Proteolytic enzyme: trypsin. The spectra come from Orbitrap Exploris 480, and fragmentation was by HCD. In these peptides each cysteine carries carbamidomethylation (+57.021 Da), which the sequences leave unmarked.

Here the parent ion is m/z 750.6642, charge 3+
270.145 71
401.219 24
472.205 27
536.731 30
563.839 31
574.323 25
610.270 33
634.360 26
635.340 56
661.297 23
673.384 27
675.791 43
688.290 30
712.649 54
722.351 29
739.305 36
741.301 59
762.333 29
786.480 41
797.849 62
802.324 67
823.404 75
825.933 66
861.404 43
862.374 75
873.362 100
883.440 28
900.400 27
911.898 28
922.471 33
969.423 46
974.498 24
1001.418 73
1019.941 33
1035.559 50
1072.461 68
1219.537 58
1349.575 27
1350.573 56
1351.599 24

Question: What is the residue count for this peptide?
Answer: Residue count: 19.

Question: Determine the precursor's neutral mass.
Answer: In daltons, 2248.971, from (m/z − 1.00728) × 3.

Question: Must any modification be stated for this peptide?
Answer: No.

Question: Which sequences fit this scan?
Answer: NPTDVELMMFAQANSEHCR
Confidence: confident, 99%

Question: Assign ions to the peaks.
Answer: 472.205 -> y3; 688.290 -> y5; 802.324 -> y6; 873.362 -> y7; 1001.418 -> y8; 1072.461 -> y9; 536.731 -> y9++; 1219.537 -> y10; 610.270 -> y10++; 1350.573 -> y11; 675.791 -> y11++; 741.301 -> y12++; 797.849 -> y13++; 862.374 -> y14++; 911.898 -> y15++; 969.423 -> y16++; 1019.941 -> y17++; 712.649 -> y18+++; 900.400 -> b8